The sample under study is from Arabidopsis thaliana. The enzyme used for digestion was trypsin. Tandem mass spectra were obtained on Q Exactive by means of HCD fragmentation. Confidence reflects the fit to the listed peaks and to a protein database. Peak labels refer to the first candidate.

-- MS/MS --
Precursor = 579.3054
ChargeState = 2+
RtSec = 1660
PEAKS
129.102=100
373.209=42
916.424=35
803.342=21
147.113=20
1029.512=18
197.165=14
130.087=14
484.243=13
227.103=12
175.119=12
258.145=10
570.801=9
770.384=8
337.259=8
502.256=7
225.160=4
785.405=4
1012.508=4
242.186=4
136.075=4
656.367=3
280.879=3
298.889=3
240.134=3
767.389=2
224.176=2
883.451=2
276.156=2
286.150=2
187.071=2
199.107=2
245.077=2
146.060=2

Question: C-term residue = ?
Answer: That is lysine (K).

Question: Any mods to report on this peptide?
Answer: No, nothing to report.

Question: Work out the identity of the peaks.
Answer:
- 147.113: y1 +K
- 276.156: y2 +E
- 373.209: y3 +P
- 502.256: y4 +E
- 803.342: y7 +GED
- 916.424: y8 +L
- 1029.512: y9 +L
- 242.186: b2 +KL
- 656.367: b6
- 785.405: b7 +E
- 129.102: y1-18
- 130.087: y1-17
- 258.145: y2-18
- 484.243: y4-18
- 224.176: b2-18
- 225.160: b2-17
- 337.259: b3-18
- 767.389: b7-18
- 570.801: precursor-17^2+
- 187.071: int(GE)
- 199.107: int(EP-28)
- 227.103: int(EP)
- 245.077: int(ED)

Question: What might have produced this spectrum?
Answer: KLLGEDEPEK - 99%

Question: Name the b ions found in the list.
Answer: b2, b6 and b7.

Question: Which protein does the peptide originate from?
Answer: Large ribosomal subunit protein uL18z (RPL5A, Q8LBI1), residues 208 to 217 (not unique: other genes encoding it, 6).

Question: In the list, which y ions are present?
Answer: y1, y2, y3, y4, y7, y8 and y9.